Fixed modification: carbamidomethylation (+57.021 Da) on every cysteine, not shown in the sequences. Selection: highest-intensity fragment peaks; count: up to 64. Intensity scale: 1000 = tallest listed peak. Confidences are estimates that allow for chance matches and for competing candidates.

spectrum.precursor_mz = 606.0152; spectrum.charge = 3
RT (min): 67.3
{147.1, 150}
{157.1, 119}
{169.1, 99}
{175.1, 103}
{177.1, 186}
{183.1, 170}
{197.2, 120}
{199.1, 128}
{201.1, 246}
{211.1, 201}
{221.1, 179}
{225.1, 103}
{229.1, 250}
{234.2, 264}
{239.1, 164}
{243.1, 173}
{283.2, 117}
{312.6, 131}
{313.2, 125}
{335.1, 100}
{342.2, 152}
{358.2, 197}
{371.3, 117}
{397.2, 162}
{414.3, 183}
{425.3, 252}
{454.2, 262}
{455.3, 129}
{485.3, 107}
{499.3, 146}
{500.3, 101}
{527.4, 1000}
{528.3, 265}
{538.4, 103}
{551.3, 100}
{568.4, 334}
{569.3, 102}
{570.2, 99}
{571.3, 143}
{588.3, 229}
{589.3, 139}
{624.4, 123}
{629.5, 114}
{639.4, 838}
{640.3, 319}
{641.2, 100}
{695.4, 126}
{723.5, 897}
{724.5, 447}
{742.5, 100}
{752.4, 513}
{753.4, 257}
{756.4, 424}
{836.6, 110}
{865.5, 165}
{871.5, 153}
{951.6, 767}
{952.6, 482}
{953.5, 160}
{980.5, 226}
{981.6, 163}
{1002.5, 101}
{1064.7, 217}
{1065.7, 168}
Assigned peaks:
- y(1) +K, 147.1
- y(2) +S, 234.2
- y(3) +Y, 397.2
- y(4) +G, 454.2
- y(5) +N, 568.4
- y(6) +A, 639.4
- y(7) +L, 752.4
- y(8) +L, 865.5
- y(9) +D, 980.5
- b(4), 414.3
- b(5) +L, 527.4
- b(6) +P, 624.4
- b(7) +V, 723.5
- b(8) +I, 836.6
- b(9) +D, 951.6
- b(10) +L, 1064.7
- y(5)-NH3, 551.3
- b(2)-NH3, 169.1
- a(5), 499.3
- a(7), 695.4
- b(5) 13C, 528.3
- y(5) 13C, 569.3
- y(6) 13C, 640.3
- b(7) 13C, 724.5
- y(7) 13C, 753.4
- b(9) 13C, 952.6
- y(9) 13C, 981.6
- b(10) 13C, 1065.7
Possible sequences:
1. KGEVLPVIDLLANGYSK	99%
Mods: none
Monoisotopic mass: 1815.0142 Da
Precursor mass error: +5.3 ppm
Explained intensity: 62%
Bond coverage: 13 of 16
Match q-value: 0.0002
From protein: Large ribosomal subunit protein uL15 (RPL27A, O15883)
Organism: Trypanosoma brucei
Neutral mass: 1815.024 Da
Order not shown by the fragments: K1-V4

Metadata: Biological source: Trypanosoma brucei. Experimental condition: strain: procyclic form 29-13; material: mitochondrial extract; extract: streptavidin pulldown of biotinylated proteins; genotype: RESC6-TurboID, RESC14 RNAi. The enzyme used for digestion was trypsin. Acquired on Orbitrap Fusion Lumos with HCD. Fragment m/z values are accurate only to about 0.5.